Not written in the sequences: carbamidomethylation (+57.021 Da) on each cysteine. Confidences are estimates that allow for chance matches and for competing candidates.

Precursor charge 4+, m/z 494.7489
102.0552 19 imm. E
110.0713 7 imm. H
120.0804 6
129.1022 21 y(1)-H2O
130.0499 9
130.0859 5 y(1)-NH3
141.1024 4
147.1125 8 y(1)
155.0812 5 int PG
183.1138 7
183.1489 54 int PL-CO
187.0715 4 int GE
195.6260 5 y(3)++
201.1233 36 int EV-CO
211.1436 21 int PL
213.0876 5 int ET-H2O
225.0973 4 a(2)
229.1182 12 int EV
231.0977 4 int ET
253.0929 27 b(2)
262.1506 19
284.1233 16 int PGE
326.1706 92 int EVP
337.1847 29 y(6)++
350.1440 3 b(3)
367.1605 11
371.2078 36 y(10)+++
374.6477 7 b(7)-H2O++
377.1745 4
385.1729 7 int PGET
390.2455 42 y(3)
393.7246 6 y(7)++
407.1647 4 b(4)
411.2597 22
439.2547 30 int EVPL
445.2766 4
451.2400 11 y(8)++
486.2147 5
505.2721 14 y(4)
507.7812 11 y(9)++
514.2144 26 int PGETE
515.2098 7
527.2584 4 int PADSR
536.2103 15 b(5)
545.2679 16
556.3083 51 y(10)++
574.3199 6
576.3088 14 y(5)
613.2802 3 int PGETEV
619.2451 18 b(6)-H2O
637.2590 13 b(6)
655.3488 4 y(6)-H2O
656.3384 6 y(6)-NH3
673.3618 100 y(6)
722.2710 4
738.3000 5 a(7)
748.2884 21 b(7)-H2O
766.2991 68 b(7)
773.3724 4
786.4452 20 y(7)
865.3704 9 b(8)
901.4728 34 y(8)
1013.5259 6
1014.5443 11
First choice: DHPGETEVPLDLPADSRK
Confidence: confident, 99%
Lower-ranked matches: none in contention
Modified residues: none | Elemental formula: C84H134N24O31 | Intensity explained: 87% | Bonds covered: 15 of 17 | From protein: Na(+)/dicarboxylate cotransporter 3 (SLC13A3, Q8WWT9) | Protein positions: 205-222 | Organism: Homo sapiens | Observed mass: 1974.966 Da | Order not fixed by the main ion series: D1-H2, S16-R17

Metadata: Organism(s): Homo sapiens. Conditions of this sample: method: Q Exactive, LC-MS/MS. Enzyme: trypsin. Fragmented using HCD.